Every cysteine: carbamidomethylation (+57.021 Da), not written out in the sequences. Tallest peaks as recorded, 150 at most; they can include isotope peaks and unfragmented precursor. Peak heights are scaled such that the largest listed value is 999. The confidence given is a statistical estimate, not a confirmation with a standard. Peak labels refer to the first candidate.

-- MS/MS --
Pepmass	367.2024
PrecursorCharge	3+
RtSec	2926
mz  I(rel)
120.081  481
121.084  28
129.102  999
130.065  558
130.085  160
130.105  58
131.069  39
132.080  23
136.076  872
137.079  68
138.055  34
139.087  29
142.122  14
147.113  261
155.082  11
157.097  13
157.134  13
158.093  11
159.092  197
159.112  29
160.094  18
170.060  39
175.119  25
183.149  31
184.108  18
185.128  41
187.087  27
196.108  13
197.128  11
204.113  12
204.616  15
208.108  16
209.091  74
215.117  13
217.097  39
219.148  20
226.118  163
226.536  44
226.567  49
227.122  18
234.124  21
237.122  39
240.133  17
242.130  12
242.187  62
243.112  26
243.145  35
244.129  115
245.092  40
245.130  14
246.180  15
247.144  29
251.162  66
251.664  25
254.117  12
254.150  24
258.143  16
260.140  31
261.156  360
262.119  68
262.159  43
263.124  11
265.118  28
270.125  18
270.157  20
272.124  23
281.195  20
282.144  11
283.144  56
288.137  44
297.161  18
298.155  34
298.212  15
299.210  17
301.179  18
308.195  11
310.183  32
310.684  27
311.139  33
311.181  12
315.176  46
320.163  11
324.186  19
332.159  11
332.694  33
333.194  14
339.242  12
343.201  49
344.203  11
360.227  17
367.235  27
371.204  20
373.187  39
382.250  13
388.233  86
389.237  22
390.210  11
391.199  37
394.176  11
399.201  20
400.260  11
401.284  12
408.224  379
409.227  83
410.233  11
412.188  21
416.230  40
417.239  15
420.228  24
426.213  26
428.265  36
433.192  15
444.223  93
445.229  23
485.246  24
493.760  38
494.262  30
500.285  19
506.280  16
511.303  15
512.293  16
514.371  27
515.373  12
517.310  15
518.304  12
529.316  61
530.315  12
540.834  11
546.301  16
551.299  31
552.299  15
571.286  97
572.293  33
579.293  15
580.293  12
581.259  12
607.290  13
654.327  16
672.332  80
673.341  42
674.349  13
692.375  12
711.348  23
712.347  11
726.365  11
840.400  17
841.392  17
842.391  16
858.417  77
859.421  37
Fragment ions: 147.113 y1 +K, 261.156 y2 +N, 408.224 y3 +F, 204.616 y3^2, 571.286 y4 +Y, 672.332 y5 +T, 858.417 y6 +W, 493.760 y7^2 +K, 242.187 b2 +LK, 428.265 b3 +W, 529.316 b4 +T, 692.375 b5 +Y, 420.228 b6^2 +F, 129.102 y1-H2O, 130.085 y1-NH3, 243.145 y2-H2O, 244.129 y2-NH3, 390.210 y3-H2O, 391.199 y3-NH3, 654.327 y5-H2O, 840.400 y6-H2O, 841.392 y6-NH3, 485.246 y7-NH3^2, 511.303 b4-H2O, 512.293 b4-NH3, 234.124 internal FN-CO, 237.122 internal TY-CO, 260.140 internal WT-CO, 262.119 internal FN, 265.118 internal TY, 270.125 internal WT-H2O, 283.144 internal YF-CO, 288.137 internal WT, 311.139 internal YF, 394.176 internal TYF-H2O, 412.188 internal TYF, 416.230 internal KWT, 579.293 internal KWTY, 120.081 immonium F, 136.076 immonium Y, 159.092 immonium W, 121.084 immonium F M+1, 130.105 y1-H2O M+1, 137.079 immonium Y M+1, 160.094 immonium W M+1, 245.130 y2-NH3 M+1, 262.159 y2 M+1, 263.124 internal FN M+1, 409.227 y3 M+1, 410.233 y3 M+2, 494.262 y7^2 M+1, 530.315 b4 M+1, 572.293 y4 M+1, 580.293 internal KWTY M+1, 673.341 y5 M+1, 674.349 y5 M+2, 842.391 y6-NH3 M+1, 859.421 y6 M+1
Assignment: LKWTYFNK
Posterior probability: 99%
Alternative assignments: none
Modified residues: none | Elemental formula: C55H78N12O12 | Monoisotopic mass: 1098.5862 Da | Intensity explained: 66% | Bond coverage: 7 of 7 | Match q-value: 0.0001 | Organism: Fervidobacterium pennivorans | Residues whose order the peaks leave open: none

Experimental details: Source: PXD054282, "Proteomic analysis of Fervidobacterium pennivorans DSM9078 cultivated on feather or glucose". The sample material stems from Fervidobacterium pennivorans DSM 9078. Sample conditions: strain: DSM 9078; genome: CP003260. The protease here was trypsin. What were the spectra measured on? Orbitrap Exploris 480.